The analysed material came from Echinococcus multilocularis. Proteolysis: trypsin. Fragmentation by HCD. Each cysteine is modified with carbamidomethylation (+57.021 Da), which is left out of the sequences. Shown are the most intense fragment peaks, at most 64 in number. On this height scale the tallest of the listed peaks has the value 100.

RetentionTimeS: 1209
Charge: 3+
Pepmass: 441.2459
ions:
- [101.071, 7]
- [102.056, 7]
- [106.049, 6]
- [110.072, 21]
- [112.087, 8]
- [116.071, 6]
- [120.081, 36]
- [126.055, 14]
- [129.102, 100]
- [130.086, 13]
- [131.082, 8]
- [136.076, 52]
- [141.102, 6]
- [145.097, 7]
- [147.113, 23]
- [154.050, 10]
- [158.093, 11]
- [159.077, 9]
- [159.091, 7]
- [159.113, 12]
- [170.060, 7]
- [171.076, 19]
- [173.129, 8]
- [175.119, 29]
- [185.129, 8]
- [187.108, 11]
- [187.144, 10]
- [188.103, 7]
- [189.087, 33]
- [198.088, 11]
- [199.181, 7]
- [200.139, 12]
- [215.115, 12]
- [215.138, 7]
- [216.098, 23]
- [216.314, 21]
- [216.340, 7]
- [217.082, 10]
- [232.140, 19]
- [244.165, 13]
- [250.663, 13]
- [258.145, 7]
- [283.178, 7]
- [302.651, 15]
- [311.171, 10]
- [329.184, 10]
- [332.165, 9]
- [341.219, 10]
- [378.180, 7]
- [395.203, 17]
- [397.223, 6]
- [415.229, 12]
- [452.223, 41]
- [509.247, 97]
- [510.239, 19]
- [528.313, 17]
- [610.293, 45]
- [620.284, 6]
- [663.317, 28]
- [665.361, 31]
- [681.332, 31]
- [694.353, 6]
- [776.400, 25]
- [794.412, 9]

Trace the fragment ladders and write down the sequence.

Charge 3+ and m/z 441.2459 put the neutral mass of the precursor at 1320.716 Da.

y series, C-terminal end first, starting from the mass of water plus a proton (19.018):
y1 175.119: +156.101 = R
y2 232.140: +57.021 = G
y3 395.203: +163.063 = Y
y4 452.223: +57.020 = G
y5 509.247: +57.024 = G
y6 610.293: +101.046 = T
y7 681.332: +71.039 = A
y8 794.412: +113.080 = L/I
Subtract the last y ion from the whole peptide (MH+): 527.31 = a gap of unknown composition

b series, N-terminal residue first, counted from a proton (1.007):
b2 200.139: +199.132 = a gap that may be A + K (this step gives no order)
b4 415.229: +215.090 = a gap that may be N + T, or Q + S (this step gives no order)
b5 528.313: +113.084 = L/I

Combined: <199.132><215.090>LLATGGYGR. These steps give only the mass of each gap. Each L may be isoleucine.

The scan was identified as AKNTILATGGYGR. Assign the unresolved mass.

- AK: calculated 199.132, observed 199.132
- NT: calculated 215.091, observed 215.090
Calculated mass 1320.715 Da; observed 1320.716 Da.

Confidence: 99%
Assigned peaks: y1 (175.12), y2 (232.14), y3 (395.20), y4 (452.22), y5 (509.25), y6 (610.29), y7 (681.33), y8 (794.41), b2 (200.14), b4 (415.23), b5 (528.31), y1-NH3 (158.09), y2-NH3 (215.12), y3-NH3 (378.18), y7-H2O (663.32), y7-H2O 2+ (332.17), y8-H2O (776.40), b4-H2O (397.22), int(TG-CO) (131.08), int(TG) (159.08), int(LA) (185.13), int(TI-CO) (187.14), int(NT-CO) (188.10), int(NT-H2O) (198.09), int(TI) (215.14), int(NT) (216.10), Imm-R-NH3 (112.09), Imm-Y (136.08)